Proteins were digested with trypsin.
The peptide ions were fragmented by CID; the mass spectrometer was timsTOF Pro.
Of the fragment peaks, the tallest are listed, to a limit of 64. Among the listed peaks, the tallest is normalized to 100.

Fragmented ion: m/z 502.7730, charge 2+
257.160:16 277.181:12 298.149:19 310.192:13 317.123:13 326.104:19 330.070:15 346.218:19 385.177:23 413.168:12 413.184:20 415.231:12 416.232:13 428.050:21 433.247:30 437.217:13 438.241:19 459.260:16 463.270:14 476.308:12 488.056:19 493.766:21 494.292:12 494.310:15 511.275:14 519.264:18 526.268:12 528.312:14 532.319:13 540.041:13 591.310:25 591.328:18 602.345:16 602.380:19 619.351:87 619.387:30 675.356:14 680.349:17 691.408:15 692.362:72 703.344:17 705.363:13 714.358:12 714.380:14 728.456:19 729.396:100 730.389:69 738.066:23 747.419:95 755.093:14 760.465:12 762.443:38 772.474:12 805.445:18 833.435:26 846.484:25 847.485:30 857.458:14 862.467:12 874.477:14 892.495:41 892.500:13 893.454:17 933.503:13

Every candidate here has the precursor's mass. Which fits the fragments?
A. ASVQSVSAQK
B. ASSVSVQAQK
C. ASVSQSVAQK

Answer: A

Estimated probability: 0.98
Fragment annotation: 729.396 = y7-H2O; 747.419 = y7; 619.351 = y6; 730.389 = b8; 433.247 = y4; 846.484 = y8; 493.766 = p-H2O^2+; 346.218 = y3; 532.319 = y5; 933.503 = y9; 415.231 = y4-H2O